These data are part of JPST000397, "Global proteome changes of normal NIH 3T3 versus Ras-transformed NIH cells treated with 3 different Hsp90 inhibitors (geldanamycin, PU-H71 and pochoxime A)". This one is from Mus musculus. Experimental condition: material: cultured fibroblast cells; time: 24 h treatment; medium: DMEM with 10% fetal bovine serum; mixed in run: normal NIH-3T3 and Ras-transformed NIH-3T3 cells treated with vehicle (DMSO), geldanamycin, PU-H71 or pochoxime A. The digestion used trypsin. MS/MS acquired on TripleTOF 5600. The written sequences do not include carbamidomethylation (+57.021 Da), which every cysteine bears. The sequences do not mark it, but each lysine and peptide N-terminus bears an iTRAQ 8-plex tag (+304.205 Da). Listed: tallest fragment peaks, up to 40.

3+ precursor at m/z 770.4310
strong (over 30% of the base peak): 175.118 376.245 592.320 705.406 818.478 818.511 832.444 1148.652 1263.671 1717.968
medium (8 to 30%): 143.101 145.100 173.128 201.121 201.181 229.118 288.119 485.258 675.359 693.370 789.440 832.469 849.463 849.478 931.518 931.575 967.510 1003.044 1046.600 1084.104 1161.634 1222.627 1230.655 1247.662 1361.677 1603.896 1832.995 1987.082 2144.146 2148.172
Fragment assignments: internal SL-CO = 173.128; y1 = 175.118; internal SL = 201.121; internal DL = 229.118; b1 = 376.245; y4-NH3 = 485.258; b3 = 592.320; b4 = 705.406; b5 = 818.478; y7-NH3 = 832.444; y7 = 849.463; y8-NH3 = 931.518; b6 = 931.575; y17²⁺ = 967.510; b7 = 1046.600; y10 = 1148.652; b8 = 1161.634; b9-H2O = 1230.655; y11 = 1263.671; y12-NH3 = 1361.677; y15 = 1717.968; y16 = 1832.995
Possible peptides: {"ATDLLLDDSLVSLFGNRR": 0.99}
Modified residues: only the fixed ones | Precursor mass error: +0.8 ppm | Intensity explained: 69% | Bond coverage: 10 of 17 | Source protein: Peroxiredoxin-5, mitochondrial (Prdx5, P99029) | Observed mass: 2308.271 Da